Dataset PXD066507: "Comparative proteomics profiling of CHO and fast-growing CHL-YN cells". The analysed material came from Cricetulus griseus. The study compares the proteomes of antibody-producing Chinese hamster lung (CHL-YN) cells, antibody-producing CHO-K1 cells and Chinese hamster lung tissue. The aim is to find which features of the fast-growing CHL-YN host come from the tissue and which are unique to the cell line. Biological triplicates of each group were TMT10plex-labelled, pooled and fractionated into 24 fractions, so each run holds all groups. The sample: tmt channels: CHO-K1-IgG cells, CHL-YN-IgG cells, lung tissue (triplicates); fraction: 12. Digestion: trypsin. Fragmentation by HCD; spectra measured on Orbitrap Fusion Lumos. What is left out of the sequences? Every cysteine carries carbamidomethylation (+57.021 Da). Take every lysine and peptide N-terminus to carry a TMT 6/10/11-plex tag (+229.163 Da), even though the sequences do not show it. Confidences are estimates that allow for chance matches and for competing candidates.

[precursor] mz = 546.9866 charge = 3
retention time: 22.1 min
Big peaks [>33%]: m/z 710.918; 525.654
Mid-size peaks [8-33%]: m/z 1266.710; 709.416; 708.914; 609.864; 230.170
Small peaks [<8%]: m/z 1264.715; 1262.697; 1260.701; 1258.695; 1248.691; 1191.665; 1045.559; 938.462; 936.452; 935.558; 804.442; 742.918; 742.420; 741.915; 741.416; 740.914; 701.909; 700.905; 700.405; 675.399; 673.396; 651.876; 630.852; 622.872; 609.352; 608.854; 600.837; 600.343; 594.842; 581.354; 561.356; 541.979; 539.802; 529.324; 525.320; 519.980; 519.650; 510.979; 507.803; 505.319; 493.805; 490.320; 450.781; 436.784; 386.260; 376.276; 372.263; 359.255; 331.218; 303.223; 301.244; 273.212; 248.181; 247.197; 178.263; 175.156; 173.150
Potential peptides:
  TM(ox)KENANK (90%)
Calculated monoisotopic mass: 1637.9379 Da | Error: +0.0 ppm | Share of listed intensity explained: 37% | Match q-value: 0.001 | Stretches of unproven order: none
Peak labels: 230.170 -> intact tag, 303.223 -> a1+, 331.218 -> b1+, 376.276 -> y1+, 490.320 -> y2+, 525.654 -> prec-CH4SO+++, 539.802 -> b5++, 561.356 -> y3+, 581.354 -> y6++, 675.399 -> y4+, 804.442 -> y5+